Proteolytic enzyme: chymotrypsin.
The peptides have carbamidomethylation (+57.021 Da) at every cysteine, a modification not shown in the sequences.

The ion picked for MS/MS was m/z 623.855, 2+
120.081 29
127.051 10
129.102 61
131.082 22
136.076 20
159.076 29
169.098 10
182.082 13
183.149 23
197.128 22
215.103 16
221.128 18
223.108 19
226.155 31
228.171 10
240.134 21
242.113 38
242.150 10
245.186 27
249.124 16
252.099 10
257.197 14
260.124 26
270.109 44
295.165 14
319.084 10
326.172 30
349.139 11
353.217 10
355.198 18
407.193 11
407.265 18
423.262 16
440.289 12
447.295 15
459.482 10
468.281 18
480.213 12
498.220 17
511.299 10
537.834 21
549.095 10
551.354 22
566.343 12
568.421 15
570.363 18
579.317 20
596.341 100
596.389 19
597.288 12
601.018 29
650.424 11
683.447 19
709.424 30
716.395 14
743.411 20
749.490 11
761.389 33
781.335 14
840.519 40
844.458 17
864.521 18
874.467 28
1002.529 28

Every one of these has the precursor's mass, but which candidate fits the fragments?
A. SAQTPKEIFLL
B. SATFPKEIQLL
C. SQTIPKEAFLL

The answer is B, SATFPKEIQLL. Series b and y, matched ions: 3 for A, 8 for B and 2 for C.

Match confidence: 95%
Explained peaks:
- 596.341: int. PKEIQ
- 840.519: y(7)+
- 242.113: b(3)-H2O+
- 761.389: b(7)+
- 709.424: int. PKEIQL
- 159.076: b(2)+
- 120.081: imm F
- 1002.529: b(9)+
- 874.467: b(8)+
- 245.186: y(2)+
- 260.124: b(3)+
- 131.082: a(2)+
- 355.198: int. PKE
- 468.281: int. PKEI
- 407.193: b(4)+
Probable second peptide in the scan: DGPLDVVKKLY/2 at m/z 623.86, with y(1)+ 182.082, b(3)+ 270.109, y(2)+ 295.165, y(3)+ 423.262, b(5)+ 498.220, y(4)+ 551.354, b(6)+ 597.288, y(5)+ 650.424, y(6)+ 749.490, y(7)+ 864.521